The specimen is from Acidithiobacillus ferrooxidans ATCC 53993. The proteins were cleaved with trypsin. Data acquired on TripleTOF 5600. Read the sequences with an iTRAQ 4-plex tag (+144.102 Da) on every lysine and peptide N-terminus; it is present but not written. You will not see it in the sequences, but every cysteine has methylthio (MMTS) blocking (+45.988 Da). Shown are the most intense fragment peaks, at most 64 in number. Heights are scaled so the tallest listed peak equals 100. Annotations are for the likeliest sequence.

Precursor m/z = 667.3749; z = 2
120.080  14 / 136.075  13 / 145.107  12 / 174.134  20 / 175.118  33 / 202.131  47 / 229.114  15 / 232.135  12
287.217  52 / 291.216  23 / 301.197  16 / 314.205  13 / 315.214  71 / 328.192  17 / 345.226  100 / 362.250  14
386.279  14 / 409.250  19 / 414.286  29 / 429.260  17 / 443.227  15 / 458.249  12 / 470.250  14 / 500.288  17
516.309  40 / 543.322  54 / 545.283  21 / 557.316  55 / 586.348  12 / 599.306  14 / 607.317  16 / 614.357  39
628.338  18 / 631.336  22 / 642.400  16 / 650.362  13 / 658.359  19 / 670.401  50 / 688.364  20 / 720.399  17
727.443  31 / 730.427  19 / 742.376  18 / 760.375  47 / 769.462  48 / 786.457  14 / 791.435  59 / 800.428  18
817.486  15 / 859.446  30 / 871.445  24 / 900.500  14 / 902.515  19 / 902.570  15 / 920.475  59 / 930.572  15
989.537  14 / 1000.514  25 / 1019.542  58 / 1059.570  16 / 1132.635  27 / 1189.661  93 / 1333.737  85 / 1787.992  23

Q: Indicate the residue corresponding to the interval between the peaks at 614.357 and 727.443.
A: The gap amounts to 113.086; the matching residue is leucine or isoleucine (L/I) at residue mass 113.084.

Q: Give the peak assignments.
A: 120.080 immonium F, 174.134 a1, 175.118 y1, 202.131 b1, 287.217 a2, 315.214 b2, 328.192 y3-NH3, 345.226 y3, 386.279 a3, 414.286 b3, 443.227 y4-NH3, 543.322 b4, 607.317 y5, 614.357 b5, 720.399 y6, 727.443 b6, 791.435 y7, 920.475 y8, 989.537 b8, 1019.542 y9, 1132.635 y10

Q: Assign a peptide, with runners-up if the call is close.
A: GIVEALFDGIR
Posterior probability: 99%

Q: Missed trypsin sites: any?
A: None.

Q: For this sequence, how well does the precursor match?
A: The calculated m/z comes out at 667.3834, for an error of -12.8 ppm.

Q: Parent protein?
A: Integration host factor subunit alpha (ihfA, A0A2W1K1R2), residues 25 to 35.

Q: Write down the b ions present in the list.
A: b1, b2, b3, b4, b5, b6 and b8.